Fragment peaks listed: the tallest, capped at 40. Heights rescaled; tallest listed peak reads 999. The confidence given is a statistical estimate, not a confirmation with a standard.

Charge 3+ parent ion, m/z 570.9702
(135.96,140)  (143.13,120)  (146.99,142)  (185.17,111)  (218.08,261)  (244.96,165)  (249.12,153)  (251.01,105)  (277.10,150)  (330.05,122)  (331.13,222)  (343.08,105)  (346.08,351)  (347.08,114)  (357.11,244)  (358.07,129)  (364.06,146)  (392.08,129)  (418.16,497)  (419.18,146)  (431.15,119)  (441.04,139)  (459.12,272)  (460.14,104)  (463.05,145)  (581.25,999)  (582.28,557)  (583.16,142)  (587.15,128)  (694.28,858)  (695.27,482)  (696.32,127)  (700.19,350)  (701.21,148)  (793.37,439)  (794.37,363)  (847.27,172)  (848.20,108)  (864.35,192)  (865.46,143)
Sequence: IQDVDEFAVLYSIAK
Confidence: 0.99
Could also be: none
Modifications: none; Molecular formula: C79H123N17O25; Monoisotopic mass: 1709.8876 Da; Mass error: +0.7 ppm; Matched intensity: 57%; Taxon: Trichodesmium erythraeum; Precursor neutral mass: 1709.889 Da
Labelled peaks: 135.96 -> imm Y, 146.99 -> y1, 218.08 -> y2, 331.13 -> y3, 357.11 -> b3, 418.16 -> y4, 419.18 -> y4 isotope, 581.25 -> y5, 694.28 -> y6, 695.27 -> y6 isotope, 700.19 -> b6, 701.21 -> b6 isotope, 793.37 -> y7, 847.27 -> b7, 848.20 -> b7 isotope, 864.35 -> y8

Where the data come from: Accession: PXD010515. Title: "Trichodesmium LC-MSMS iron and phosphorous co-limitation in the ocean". Sample: Trichodesmium erythraeum IMS101. The protease here was trypsin. Data acquired on Orbitrap Fusion. Fragments were measured at unit resolution, so match them within 0.5 m/z.